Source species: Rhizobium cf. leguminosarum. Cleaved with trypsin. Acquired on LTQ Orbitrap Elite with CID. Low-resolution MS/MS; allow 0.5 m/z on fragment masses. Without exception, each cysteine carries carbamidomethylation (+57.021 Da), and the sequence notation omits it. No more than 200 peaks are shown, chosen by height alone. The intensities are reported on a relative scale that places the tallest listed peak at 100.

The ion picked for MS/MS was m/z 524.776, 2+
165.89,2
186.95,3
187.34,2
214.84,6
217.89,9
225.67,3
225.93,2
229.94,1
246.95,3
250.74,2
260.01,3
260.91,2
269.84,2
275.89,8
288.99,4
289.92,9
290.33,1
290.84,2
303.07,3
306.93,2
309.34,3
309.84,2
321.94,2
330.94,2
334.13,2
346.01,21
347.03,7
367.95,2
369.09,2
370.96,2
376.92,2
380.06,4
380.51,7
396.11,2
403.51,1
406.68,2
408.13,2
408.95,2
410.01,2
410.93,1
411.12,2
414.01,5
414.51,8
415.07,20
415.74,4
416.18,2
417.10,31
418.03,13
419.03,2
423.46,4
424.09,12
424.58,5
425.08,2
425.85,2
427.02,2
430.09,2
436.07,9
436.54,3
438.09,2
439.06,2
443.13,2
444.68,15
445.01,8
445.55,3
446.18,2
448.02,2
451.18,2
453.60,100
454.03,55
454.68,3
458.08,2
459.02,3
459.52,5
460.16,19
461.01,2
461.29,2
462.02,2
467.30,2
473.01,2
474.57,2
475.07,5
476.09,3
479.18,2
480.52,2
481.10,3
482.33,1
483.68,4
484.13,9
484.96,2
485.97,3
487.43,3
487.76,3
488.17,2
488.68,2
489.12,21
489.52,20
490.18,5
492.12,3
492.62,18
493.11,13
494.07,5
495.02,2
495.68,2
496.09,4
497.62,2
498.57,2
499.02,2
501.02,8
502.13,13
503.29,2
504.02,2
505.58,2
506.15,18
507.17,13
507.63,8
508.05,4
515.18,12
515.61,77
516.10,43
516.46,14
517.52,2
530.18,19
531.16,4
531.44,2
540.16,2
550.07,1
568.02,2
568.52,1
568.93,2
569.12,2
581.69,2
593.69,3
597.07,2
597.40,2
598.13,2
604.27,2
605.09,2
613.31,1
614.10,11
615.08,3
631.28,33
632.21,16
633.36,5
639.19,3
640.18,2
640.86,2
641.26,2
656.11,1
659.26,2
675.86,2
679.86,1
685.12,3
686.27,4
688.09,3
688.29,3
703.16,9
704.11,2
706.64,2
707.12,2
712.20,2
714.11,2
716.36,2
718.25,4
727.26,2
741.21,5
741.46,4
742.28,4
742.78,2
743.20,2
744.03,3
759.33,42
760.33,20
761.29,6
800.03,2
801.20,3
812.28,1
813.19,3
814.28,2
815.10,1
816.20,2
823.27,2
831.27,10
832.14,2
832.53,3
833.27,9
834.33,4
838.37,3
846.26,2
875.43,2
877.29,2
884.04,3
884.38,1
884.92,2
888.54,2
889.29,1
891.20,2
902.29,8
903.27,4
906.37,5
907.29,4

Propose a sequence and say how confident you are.
AAM[Oxidation]QTIAGAAK (prob. 99%)

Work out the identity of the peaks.
y9++ (453.60), parent-H2O++ (515.61), y8 (759.33), y7 (631.28), y5 (417.10), y10++ (489.12), y4 (346.01), y6 (530.18), b6 (632.21), b5-NH3 (502.13), b4 (418.03), b6-H2O (614.10), b9 (831.27), y2 (217.89), b7 (703.16), b3 (289.92), b10 (902.29), b6 13C (633.36), y9 (906.37), y3 (288.99), y6 13C (531.16), b10 13C (903.27), b9 13C (832.14), b7 13C (704.11), b4 13C (419.03), b5-NH3 13C (503.29)

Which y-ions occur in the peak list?
y2, y3, y4, y5, y6, y7, y8, y9 and y10.

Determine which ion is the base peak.
The peak at m/z 453.60 belongs to y9++, i.e. the last 9 residues (MQTIAGAAK), charge 2+.